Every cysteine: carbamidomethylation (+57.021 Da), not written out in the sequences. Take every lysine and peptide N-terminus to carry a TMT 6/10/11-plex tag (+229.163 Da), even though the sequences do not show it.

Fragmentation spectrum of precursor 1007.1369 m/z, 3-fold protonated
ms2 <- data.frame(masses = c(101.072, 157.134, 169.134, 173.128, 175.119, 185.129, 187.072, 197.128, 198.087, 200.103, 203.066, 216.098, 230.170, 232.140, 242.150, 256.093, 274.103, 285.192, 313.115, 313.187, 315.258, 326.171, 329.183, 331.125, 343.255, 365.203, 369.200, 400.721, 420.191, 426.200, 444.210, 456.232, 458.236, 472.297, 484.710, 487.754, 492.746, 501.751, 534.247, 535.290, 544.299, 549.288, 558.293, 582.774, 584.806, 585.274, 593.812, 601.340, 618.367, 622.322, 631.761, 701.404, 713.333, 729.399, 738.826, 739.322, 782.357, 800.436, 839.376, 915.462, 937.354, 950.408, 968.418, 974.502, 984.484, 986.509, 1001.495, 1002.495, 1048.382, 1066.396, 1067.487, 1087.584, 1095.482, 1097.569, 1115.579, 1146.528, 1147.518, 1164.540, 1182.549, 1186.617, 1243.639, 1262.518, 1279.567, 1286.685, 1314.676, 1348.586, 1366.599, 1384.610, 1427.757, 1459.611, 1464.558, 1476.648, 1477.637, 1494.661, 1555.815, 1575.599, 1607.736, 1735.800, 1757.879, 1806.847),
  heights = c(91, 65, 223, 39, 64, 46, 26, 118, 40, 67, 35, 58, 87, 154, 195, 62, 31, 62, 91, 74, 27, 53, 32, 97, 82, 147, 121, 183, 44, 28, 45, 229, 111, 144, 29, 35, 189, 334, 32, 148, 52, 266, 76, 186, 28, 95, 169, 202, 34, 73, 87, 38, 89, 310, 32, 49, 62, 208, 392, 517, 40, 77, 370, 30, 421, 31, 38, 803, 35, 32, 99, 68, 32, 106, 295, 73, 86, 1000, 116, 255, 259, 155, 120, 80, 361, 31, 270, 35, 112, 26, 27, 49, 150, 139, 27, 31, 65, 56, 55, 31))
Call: LEEQADSIAGAIQSDPVEGS[Phospho]QESHGR, confident, 99%
Modifications: phosphorylation on S20; Chemical formula: C118[13C]4H197N35[15N]O51P; Precursor mass error: +3.9 ppm; Bond coverage: 22 of 25; Residues the ladder does not order: S14-D15, P16-V17, G19-S20
Peak assignments:
1164.540: y11-H3PO4
1002.495: b7
915.462: b6
984.484: b7-H2O
839.376: y8-H3PO4
968.418: y9-H3PO4
1314.676: b11
729.399: b4
1115.579: b8
1366.599: y13-H3PO4
1243.639: b10
1186.617: b9
456.232: y4
169.134: int. PV-CO
800.436: b5
601.340: b3
242.150: int. IQ
582.774: y11-H3PO4^2
1262.518: y11
232.140: y2
472.297: b2
1494.661: y14-H3PO4
369.200: y3
1279.567: y12-H3PO4
197.128: int. PV
1427.757: b12
1097.569: b8-H2O
1067.487: y10-H3PO4
331.125: int. QSD
585.274: y5
101.072: immonium Q
313.115: int. QSD-H2O
713.333: y6
230.170: whole tag
631.761: y11^2
343.255: b1
1286.685: a11
313.187: int. AIQ
1087.584: a8
200.103: int. QA
157.134: int. IA-CO
1607.736: y15-H3PO4
175.119: y1
782.357: y7-H3PO4
256.093: int. ADS-H2O
216.098: int. QS
1735.800: y17-H3PO4
1757.879: b15
326.171: int. PVE
185.129: int. IA
444.210: int. IQSD
420.191: y8-H3PO4^2
937.354: y8
198.087: int. QS-H2O
701.404: a4
203.066: int. DS
1048.382: y9-H2O
329.183: int. IQS
1066.396: y9
534.247: y10-H3PO4^2
1806.847: y18-H3PO4
1575.599: y14-NH3
274.103: int. ADS
974.502: a7
484.710: y9-H3PO4^2
1555.815: b13
315.258: a1
187.072: int. AD

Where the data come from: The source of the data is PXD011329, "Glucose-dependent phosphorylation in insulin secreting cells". In terms of species, the sample is from Rattus norvegicus. Sample conditions: strain: INS-1E; material: cell lysate; medium: Krebs-Ringer bicarbonate HEPES buffer; extract: TiO2 phosphopeptide-enriched; multiplexed conditions: high glucose 16.7 mM and low glucose 2.5 mM at 5, 30 and 60 min. The protein sample was treated with trypsin for digestion. Tandem mass spectra were obtained on LTQ Orbitrap Elite.